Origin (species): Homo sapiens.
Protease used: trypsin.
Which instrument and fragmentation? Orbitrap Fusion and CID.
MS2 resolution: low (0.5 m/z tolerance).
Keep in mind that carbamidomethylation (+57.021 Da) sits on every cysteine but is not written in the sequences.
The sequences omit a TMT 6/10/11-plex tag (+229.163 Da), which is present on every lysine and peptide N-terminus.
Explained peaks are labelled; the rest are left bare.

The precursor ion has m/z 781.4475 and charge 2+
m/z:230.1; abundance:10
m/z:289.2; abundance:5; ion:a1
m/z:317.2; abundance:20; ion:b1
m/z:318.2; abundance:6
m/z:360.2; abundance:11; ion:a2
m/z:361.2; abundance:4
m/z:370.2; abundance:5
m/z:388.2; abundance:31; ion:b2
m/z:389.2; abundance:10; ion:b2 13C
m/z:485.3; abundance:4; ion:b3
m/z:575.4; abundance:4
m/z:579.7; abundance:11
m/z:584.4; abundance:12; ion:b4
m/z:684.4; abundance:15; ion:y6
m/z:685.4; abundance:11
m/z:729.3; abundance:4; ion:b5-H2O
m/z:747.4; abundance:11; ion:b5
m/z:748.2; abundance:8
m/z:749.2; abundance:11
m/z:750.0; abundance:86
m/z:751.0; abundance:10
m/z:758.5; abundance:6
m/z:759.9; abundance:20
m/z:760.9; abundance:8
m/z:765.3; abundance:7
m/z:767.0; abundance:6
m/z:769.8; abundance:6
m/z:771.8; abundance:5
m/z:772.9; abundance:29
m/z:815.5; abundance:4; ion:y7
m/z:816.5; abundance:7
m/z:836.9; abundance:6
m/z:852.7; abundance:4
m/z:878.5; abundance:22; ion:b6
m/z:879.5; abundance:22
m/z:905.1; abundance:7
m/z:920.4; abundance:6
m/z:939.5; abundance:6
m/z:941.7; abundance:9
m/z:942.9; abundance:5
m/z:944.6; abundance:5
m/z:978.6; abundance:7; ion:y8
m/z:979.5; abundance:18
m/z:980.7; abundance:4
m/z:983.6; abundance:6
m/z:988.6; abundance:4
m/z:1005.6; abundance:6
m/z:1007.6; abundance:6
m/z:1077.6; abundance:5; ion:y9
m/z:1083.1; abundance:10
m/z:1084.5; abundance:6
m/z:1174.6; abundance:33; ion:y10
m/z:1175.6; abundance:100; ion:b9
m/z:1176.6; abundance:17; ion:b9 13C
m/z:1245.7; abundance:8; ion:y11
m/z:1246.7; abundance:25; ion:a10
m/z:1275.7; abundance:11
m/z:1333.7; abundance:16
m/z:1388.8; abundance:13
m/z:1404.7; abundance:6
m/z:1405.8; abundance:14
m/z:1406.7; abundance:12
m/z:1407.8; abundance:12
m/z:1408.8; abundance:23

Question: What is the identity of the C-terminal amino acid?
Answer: The residue is arginine (R).

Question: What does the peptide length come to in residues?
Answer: Length: 12 residues.

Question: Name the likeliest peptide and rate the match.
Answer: {"SAPVYMPTVVLR": "90%"}